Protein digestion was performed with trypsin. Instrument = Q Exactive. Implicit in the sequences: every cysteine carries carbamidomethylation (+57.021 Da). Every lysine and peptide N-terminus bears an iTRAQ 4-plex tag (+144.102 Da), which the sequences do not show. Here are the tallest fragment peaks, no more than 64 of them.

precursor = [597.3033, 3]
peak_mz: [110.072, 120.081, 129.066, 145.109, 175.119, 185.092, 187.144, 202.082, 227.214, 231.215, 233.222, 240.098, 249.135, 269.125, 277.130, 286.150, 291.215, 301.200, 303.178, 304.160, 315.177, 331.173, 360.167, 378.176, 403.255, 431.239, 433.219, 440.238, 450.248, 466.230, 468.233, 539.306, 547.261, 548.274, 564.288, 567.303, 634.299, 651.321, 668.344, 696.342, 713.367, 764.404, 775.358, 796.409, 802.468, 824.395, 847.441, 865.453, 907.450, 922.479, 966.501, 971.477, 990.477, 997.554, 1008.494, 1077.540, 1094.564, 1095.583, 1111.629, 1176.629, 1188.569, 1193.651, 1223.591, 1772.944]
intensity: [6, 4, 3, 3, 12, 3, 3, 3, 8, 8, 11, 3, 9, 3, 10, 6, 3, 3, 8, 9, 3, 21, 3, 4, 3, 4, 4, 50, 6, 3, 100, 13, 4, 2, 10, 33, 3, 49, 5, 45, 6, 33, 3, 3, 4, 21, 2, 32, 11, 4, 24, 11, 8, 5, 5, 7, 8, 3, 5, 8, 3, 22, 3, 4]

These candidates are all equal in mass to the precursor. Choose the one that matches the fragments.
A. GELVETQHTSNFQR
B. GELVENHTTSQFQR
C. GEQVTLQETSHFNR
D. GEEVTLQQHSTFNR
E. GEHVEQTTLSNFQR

Option E, GEHVEQTTLSNFQR. Matched b and y ion counts: 6 for A, 4 for B, 2 for C, 2 for D and 15 for E.

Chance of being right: 99%
Explained peaks:
imm. H: 110.072
imm. F: 120.081
cleaved tag: 145.109
y1: 175.119
internal-SN: 202.082
y2-NH3: 286.150
y2: 303.178
b2: 331.173
y3-NH3: 433.219
a3: 440.238
y3: 450.248
b3: 468.233
a4: 539.306
y4-NH3: 547.261
y4: 564.288
b4: 567.303
y5-NH3: 634.299
y5: 651.321
a5: 668.344
b5: 696.342
y6: 764.404
a6: 796.409
b6: 824.395
y7-H2O: 847.441
y7: 865.453
b7-H2O: 907.450
y8: 966.501
b8-H2O: 1008.494
y9-NH3: 1077.540
y9: 1094.564
y10: 1223.591